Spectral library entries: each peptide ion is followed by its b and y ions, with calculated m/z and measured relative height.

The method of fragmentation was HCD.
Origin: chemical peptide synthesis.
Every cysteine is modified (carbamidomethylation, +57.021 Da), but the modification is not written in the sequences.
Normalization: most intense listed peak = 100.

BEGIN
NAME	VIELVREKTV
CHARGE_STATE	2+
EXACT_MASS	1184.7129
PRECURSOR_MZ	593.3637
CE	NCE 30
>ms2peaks
picco 118.086 int. 2 = y1,
picco 213.160 int. 52 = b2,
picco 219.134 int. 20 = y2,
picco 342.202 int. 30 = b3,
picco 422.766 int. 4 = y7^2,
picco 455.286 int. 8 = b4,
picco 484.300 int. 10 = b8^2,
picco 487.287 int. 26 = y8^2,
picco 534.824 int. 42 = b9^2,
picco 543.830 int. 47 = y9^2,
picco 632.373 int. 14 = y5,
picco 731.441 int. 28 = y6,
picco 839.499 int. 8 = b7,
picco 844.525 int. 36 = y7,
picco 967.594 int. 31 = b8,
picco 973.568 int. 100 = y8,
picco 1086.652 int. 10 = y9
END

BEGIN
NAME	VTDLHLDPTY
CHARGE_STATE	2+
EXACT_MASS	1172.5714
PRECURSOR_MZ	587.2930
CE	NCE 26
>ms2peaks
picco 182.081 int. 90 = y1,
picco 201.123 int. 18 = b2,
picco 283.129 int. 17 = y2,
picco 316.150 int. 4 = b3,
picco 380.182 int. 47 = y3,
picco 397.706 int. 6 = b7^2,
picco 429.234 int. 1 = b4,
picco 446.232 int. 10 = b8^2,
picco 495.209 int. 4 = y4,
picco 496.756 int. 21 = b9^2,
picco 566.293 int. 12 = b5,
picco 679.377 int. 17 = b6,
picco 745.352 int. 3 = y6,
picco 794.404 int. 100 = b7,
picco 858.436 int. 3 = y7,
picco 891.457 int. 17 = b8,
picco 973.463 int. 26 = y8,
picco 992.505 int. 72 = b9,
picco 1074.510 int. 19 = y9
END

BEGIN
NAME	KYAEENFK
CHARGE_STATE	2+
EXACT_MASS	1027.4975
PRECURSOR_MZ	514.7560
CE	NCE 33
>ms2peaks
picco 147.113 int. 13 = y1,
picco 292.166 int. 6 = b2,
picco 294.181 int. 11 = y2,
picco 363.203 int. 5 = b3,
picco 408.224 int. 17 = y3,
picco 492.245 int. 3 = b4,
picco 537.267 int. 18 = y4,
picco 621.288 int. 3 = b5,
picco 666.309 int. 15 = y5,
picco 735.331 int. 6 = b6,
picco 737.346 int. 85 = y6,
picco 900.410 int. 100 = y7
END

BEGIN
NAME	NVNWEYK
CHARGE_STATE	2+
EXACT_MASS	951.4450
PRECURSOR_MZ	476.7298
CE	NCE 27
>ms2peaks
picco 147.113 int. 8 = y1,
picco 214.119 int. 27 = b2,
picco 310.176 int. 24 = y2,
picco 328.162 int. 3 = b3,
picco 419.708 int. 2 = y6^2,
picco 439.219 int. 8 = y3,
picco 514.241 int. 1 = b4,
picco 625.298 int. 17 = y4,
picco 739.341 int. 100 = y5,
picco 838.409 int. 7 = y6
END

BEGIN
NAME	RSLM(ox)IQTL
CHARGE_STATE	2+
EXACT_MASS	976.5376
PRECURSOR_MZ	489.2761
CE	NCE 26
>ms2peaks
picco 132.102 int. 20 = y1,
picco 233.150 int. 66 = y2,
picco 252.634 int. 15 = b4^2,
picco 309.176 int. 9 = b5^2,
picco 357.224 int. 6 = b3,
picco 361.208 int. 4 = y3,
picco 373.205 int. 18 = b6^2,
picco 423.729 int. 48 = b7^2,
picco 504.260 int. 58 = b4,
picco 617.344 int. 58 = b5,
picco 745.403 int. 100 = b6,
picco 846.450 int. 27 = b7
END

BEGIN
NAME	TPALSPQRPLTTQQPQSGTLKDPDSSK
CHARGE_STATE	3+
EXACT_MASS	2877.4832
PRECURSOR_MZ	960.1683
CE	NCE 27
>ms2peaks
picco 270.145 int. 25 = b3,
picco 321.177 int. 25 = y3,
picco 383.229 int. 25 = b4,
picco 470.261 int. 25 = b5,
picco 533.257 int. 100 = y5,
picco 648.284 int. 12 = y6,
picco 680.341 int. 75 = y13^2,
picco 760.415 int. 50 = b14^2,
picco 1134.564 int. 12 = y11,
picco 1173.624 int. 75 = b22^2,
picco 1205.122 int. 50 = y22^2,
picco 1248.638 int. 38 = y23^2,
picco 1359.675 int. 50 = y13,
picco 1519.823 int. 25 = b14
END

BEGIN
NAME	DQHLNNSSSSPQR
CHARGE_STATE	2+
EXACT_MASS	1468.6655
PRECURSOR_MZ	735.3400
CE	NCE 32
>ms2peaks
picco 175.119 int. 9 = y1,
picco 244.093 int. 5 = b2,
picco 381.152 int. 85 = b3,
picco 400.230 int. 25 = y3,
picco 487.262 int. 14 = y4,
picco 494.236 int. 29 = b4,
picco 574.294 int. 11 = y5,
picco 608.279 int. 6 = b5,
picco 613.797 int. 96 = y11^2,
picco 661.326 int. 16 = y6,
picco 677.827 int. 9 = y12^2,
picco 722.322 int. 7 = b6,
picco 748.358 int. 26 = y7,
picco 809.354 int. 6 = b7,
picco 862.401 int. 32 = y8,
picco 976.444 int. 100 = y9,
picco 1070.450 int. 7 = b10,
picco 1089.528 int. 72 = y10,
picco 1226.587 int. 13 = y11
END

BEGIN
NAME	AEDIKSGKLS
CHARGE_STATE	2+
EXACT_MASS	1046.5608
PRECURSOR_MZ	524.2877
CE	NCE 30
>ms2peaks
picco 201.087 int. 70 = b2,
picco 219.134 int. 35 = y2,
picco 316.114 int. 100 = b3,
picco 347.229 int. 5 = y3,
picco 366.734 int. 20 = y7^2,
picco 415.224 int. 10 = b8^2,
picco 424.248 int. 60 = y8^2,
picco 429.198 int. 20 = b4,
picco 471.766 int. 90 = b9^2,
picco 488.769 int. 35 = y9^2,
picco 491.282 int. 30 = y5,
picco 619.377 int. 55 = y6,
picco 644.325 int. 10 = b6,
picco 701.346 int. 10 = b7,
picco 732.461 int. 30 = y7,
picco 829.441 int. 45 = b8,
picco 847.488 int. 55 = y8
END

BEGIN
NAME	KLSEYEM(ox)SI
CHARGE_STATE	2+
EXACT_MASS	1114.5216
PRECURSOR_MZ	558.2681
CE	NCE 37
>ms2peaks
picco 132.102 int. 90 = y1,
picco 219.134 int. 100 = y2,
picco 242.186 int. 23 = b2,
picco 329.218 int. 16 = b3,
picco 366.169 int. 13 = y3,
picco 375.687 int. 4 = b6^2,
picco 449.205 int. 3 = b7^2,
picco 458.261 int. 41 = b4,
picco 621.324 int. 58 = b5,
picco 750.367 int. 84 = b6,
picco 897.402 int. 15 = b7,
picco 984.434 int. 8 = b8
END

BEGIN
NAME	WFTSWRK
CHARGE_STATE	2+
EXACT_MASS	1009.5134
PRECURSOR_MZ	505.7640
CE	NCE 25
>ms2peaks
picco 147.113 int. 2 = y1,
picco 303.214 int. 1 = y2,
picco 334.155 int. 20 = b2,
picco 339.190 int. 4 = y5^2,
picco 412.724 int. 9 = y6^2,
picco 432.711 int. 1 = b6^2,
picco 435.203 int. 5 = b3,
picco 489.293 int. 4 = y3,
picco 576.325 int. 15 = y4,
picco 677.373 int. 100 = y5,
picco 824.441 int. 30 = y6,
picco 864.415 int. 3 = b6
END

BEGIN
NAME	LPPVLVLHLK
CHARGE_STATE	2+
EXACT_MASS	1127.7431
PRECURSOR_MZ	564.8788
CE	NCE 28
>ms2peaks
picco 147.113 int. 1 = y1,
picco 211.144 int. 24 = b2,
picco 260.197 int. 2 = y2,
picco 397.256 int. 2 = y3,
picco 407.265 int. 2 = b4,
picco 459.810 int. 16 = y8^2,
picco 508.337 int. 100 = y9^2,
picco 510.340 int. 2 = y4,
picco 520.349 int. 2 = b5,
picco 609.408 int. 4 = y5,
picco 619.418 int. 1 = b6,
picco 722.492 int. 7 = y6,
picco 821.561 int. 3 = y7,
picco 869.561 int. 1 = b8,
picco 918.614 int. 79 = y8,
picco 1015.666 int. 2 = y9
END